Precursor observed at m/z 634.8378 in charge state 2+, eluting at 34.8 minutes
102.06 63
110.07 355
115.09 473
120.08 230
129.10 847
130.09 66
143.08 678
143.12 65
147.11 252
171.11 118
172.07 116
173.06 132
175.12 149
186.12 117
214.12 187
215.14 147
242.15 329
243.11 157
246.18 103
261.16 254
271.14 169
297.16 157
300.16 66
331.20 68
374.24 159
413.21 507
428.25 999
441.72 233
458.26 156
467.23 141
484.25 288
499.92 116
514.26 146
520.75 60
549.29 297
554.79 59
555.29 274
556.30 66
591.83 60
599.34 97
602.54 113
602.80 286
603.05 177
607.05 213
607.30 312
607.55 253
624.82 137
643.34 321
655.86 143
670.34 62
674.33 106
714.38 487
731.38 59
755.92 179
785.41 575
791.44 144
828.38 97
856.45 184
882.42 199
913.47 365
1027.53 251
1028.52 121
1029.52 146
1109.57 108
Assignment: [+43.0058]-VVNGAAASQPPSK
Confidence: strong
Modified residues: carbamylation on the N-terminus
Molecular formula: C53H89N17O19
Theoretical neutral mass: 1267.6521 Da
Protein: Splicing factor 3B subunit 1 (SF3B1, O75533)
Residues: 183-195
Residues the ladder does not order: P11-S12
Peak annotations: 147.11: y_1 +K, 331.20: y_3 +PS, 428.25: y_4 +P, 556.30: y_5 +Q, 643.34: y_6 +S, 714.38: y_7 +A, 785.41: y_8 +A, 856.45: y_9 +A, 913.47: y_10 +G, 1027.53: y_11 +N, 514.26: y_11²⁺, 143.08: b_1 +[+43.0058]-V, 242.15: b_2 +V, 413.21: b_4 +NG, 484.25: b_5 +A, 555.29: b_6 +A, 129.10: y_1-H2O, 130.09: y_1-NH3, 1109.57: y_12-NH3, 554.79: y_12-H2O²⁺, 467.23: b_5-NH3, 115.09: a_1, 172.07: internal-NG, 186.12: internal-VN-CO, 214.12: internal-VN, 243.11: internal-NGA, 271.14: internal-VNG

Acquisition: Species of origin: Homo sapiens. Conditions of this sample: strain: U2OS; treatment: untreated; time: 0 h; extract: His10-SUMO-2 conjugate purification (denaturing). Proteins were digested with trypsin. The fragmentation method was HCD.